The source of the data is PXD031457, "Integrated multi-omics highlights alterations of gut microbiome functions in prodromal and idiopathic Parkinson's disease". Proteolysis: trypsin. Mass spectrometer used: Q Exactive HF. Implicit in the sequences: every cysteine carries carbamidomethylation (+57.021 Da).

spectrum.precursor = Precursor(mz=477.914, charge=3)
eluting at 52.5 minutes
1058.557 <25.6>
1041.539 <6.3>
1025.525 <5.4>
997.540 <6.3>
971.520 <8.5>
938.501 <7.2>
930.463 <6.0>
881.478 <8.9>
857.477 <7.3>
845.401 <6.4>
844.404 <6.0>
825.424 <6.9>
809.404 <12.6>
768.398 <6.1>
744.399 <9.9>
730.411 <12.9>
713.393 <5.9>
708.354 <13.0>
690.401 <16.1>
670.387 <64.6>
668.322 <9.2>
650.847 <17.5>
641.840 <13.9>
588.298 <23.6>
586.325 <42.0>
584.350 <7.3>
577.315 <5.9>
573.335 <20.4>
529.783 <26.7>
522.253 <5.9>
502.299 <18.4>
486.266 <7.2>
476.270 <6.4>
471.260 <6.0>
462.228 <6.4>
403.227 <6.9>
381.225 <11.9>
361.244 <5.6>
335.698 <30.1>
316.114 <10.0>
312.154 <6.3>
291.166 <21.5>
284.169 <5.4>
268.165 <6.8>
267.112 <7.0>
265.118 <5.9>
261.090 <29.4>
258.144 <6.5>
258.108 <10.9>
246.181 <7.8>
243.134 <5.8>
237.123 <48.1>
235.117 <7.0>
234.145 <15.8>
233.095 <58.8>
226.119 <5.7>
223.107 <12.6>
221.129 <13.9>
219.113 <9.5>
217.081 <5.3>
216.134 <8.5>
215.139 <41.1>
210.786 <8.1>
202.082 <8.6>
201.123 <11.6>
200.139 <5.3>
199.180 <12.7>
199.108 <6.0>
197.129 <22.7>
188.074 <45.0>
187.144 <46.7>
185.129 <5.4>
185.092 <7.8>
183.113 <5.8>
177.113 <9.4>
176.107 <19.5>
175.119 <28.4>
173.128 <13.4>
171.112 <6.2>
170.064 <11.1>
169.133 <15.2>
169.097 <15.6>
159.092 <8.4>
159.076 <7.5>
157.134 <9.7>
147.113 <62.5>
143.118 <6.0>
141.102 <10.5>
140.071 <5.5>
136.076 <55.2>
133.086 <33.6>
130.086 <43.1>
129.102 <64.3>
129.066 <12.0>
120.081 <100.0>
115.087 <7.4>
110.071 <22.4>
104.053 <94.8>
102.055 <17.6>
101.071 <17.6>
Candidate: MELSNLRPAEGSK
Reliability: confident, 99%
Runners-up: none in contention
Elemental formula: C59H102N18O21S
Monoisotopic mass: 1430.7188 Da
Explained intensity: 38%
Bond coverage: 10 of 12
Measured neutral mass: 1430.720 Da
Matched peaks:
immonium M	104.053
y1-H2O	129.102
y1	147.113
a2	233.095
y5-H2O++	237.123
y1-NH3	130.086
y11++	586.325
b2	261.090
y10++	529.783
y10	1058.557
y6	588.298
y3	291.166
immonium E	102.055
y12++	650.847
y2	234.145
y12-H2O++	641.840
int(AEG)	258.108
y7	744.399
y2-H2O	216.134
y9	971.520
y8	857.477
y9++	486.266
y10-NH3	1041.539
y11-H2O++	577.315